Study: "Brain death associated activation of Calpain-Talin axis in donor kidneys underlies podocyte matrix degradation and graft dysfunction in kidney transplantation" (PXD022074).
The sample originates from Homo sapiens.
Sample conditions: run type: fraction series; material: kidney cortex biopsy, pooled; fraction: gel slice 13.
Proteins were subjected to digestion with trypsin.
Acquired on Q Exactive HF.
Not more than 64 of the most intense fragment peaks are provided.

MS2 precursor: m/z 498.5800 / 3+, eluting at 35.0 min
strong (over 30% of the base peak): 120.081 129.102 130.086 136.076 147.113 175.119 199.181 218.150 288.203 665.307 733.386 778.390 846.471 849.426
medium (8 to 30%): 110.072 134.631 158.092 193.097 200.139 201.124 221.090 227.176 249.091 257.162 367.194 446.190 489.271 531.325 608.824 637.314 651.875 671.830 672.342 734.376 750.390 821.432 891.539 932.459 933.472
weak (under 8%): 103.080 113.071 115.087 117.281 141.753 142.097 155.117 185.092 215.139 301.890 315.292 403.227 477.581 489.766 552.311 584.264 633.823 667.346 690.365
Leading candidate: M[Oxidation]ENGSILSDKDLR
Reliability: 99%
Modified residues: oxidation on M1; Molecular formula: C60H104N18O24S; Cleavages seen: 7 of 12; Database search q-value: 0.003; Precursor neutral mass: 1492.718 Da
Fragment ions: 158.092 -> y1-NH3 | 175.119 -> y1 | 249.091 -> a2 | 257.162 -> y4-H2O++ | 288.203 -> y2 | 367.194 -> y6++ | 403.227 -> y3 | 446.190 -> internal SDKD | 531.325 -> y4 | 552.311 -> y10++ | 584.264 -> b6-CH4SO | 733.386 -> y6 | 846.471 -> y7